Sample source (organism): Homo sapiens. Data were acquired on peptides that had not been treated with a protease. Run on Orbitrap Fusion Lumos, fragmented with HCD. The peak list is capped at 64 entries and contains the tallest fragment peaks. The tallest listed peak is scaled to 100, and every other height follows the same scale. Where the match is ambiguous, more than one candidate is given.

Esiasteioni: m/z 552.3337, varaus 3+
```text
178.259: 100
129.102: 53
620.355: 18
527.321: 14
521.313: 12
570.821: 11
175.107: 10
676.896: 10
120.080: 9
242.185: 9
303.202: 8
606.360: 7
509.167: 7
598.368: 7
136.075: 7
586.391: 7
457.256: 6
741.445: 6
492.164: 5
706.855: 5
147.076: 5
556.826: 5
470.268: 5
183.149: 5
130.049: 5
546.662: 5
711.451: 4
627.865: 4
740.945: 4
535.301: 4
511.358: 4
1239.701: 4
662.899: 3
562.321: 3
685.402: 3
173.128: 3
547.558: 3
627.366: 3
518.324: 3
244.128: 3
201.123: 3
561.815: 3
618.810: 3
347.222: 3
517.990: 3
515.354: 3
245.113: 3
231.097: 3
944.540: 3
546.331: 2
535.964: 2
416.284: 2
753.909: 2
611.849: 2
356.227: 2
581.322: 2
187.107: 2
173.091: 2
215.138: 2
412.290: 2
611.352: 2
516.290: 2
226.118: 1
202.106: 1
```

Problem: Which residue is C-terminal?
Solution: Glycine, G.

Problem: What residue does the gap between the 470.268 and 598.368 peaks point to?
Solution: Subtraction gives 128.100, which matches the residue mass of lysine (K) (128.095).

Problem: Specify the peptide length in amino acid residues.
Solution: 16 residues.

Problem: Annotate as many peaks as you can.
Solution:
- y_2 +VG, 175.107
- y_3 +K, 303.202
- y_4 +L, 416.284
- y_5 +V, 515.354
- y_6 +A, 586.391
- y_10, 944.540
- b_4, 470.268
- b_5 +K, 598.368
- b_6 +L, 711.451
- b_6++, 356.227
- b_8++ +SD, 457.256
- b_10++ +GV, 535.301
- b_11++ +A, 570.821
- b_12 +V, 1239.701
- b_12++, 620.355
- b_13++ +L, 676.896
- b_14++ +K, 740.945
- b_6-H2O++, 347.222
- b_11-H2O++, 561.815
- b_12-H2O++, 611.352
- p-H2O+++, 546.331
- internal AVLK, 412.290
- p-H2O+++ 13C, 546.662
- b_11-H2O++ 13C, 562.321
- b_12-H2O++ 13C, 611.849
- b_14++ 13C, 741.445

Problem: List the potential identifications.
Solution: ERLAKLSDGVAVLKVG 99%

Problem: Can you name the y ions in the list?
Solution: y2, y3, y4, y5, y6 and y10.

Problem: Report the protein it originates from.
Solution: 60 kDa heat shock protein, mitochondrial (HSPD1, P10809), residues 392 to 407.

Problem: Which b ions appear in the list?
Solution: b4, b5, b6, b8, b10, b11, b12, b13 and b14.

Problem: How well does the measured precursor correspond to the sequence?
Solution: Calculation gives m/z 552.3332, hence an error of +0.9 ppm.